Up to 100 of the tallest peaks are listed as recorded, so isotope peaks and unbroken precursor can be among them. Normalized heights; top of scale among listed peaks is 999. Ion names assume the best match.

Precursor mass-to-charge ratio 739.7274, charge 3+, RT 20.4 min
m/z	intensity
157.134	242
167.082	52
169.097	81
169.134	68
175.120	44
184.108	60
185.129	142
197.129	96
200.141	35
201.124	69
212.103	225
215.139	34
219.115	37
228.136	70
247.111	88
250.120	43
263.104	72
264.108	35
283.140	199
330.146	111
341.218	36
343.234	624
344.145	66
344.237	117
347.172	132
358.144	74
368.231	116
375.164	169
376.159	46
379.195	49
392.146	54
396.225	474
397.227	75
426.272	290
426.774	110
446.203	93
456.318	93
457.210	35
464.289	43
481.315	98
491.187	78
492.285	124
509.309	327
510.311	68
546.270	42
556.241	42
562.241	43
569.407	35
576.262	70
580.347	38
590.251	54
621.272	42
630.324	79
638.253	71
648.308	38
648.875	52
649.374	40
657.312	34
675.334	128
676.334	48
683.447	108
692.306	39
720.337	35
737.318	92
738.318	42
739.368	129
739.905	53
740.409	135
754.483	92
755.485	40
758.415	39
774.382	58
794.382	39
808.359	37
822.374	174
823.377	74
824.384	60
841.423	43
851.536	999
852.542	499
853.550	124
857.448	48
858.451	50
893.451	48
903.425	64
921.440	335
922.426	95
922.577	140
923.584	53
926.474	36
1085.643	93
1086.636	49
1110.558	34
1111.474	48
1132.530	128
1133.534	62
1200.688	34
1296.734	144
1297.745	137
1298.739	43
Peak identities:
  343.234 y3 +PVK
  456.318 y4 +I
  569.407 y5 +I
  683.447 y6 +N
  754.483 y7 +A
  851.536 y8 +P
  426.272 y8^2+
  922.577 y9 +A
  1085.643 y10 +Y
  1296.734 y12 +PN
  648.875 y12^2+
  185.129 b2 +AL
  576.262 b5 +FDE
  675.334 b6 +V
  822.374 b7 +M(+15.99)
  921.440 b8 +V
  1132.530 b10 +PN
  857.448 b8-CH4SO
  903.425 b8-H2O
  157.134 a2
  794.382 a7
  893.451 a8
  169.097 internal AP
  169.134 internal VP-CO
  184.108 internal PN-CO
  197.129 internal VP
  200.141 internal NI-CO
  212.103 internal PN
  219.115 internal VM(+15.99)-CO
  228.136 internal NI
  247.111 internal VM(+15.99)
  263.104 internal FD
  283.140 internal PAN
  341.218 internal NII
  344.145 internal DEV
  375.164 internal PNY
  392.146 internal FDE
  396.225 internal PANI
  446.203 internal PNYA
  509.309 internal PANII
  344.237 y3 13C
  397.227 internal PANI 13C
  426.774 y8^2+ 13C
  510.311 internal PANII 13C
  649.374 y12^2+ 13C
  676.334 b6 13C
  755.485 y7 13C
  823.377 b7 13C
  824.384 b7 13C2
  852.542 y8 13C
  853.550 y8 13C2
  858.451 b8-CH4SO 13C
  923.584 y9 13C
  1133.534 b10 13C
  1297.745 y12 13C
  1298.739 y12 13C2
Peptide: ALFDEVM(+15.99)VPNYAPANIIPVK (prob. 99%)
Calculated mass: 2216.1551 Da; Error: +2.4 ppm; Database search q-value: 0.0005; Stretches of unproven order: A1-L2, F3-E5, P9-N10, P18-K20

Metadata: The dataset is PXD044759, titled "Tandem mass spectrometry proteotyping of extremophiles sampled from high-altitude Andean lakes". Experimental condition: organism: unclassified Chromatiaceae bacterium; strain: isolate SS13; material: cells. The digesting enzyme was trypsin. The mass spectrometer used for acquisition was Q Exactive HF.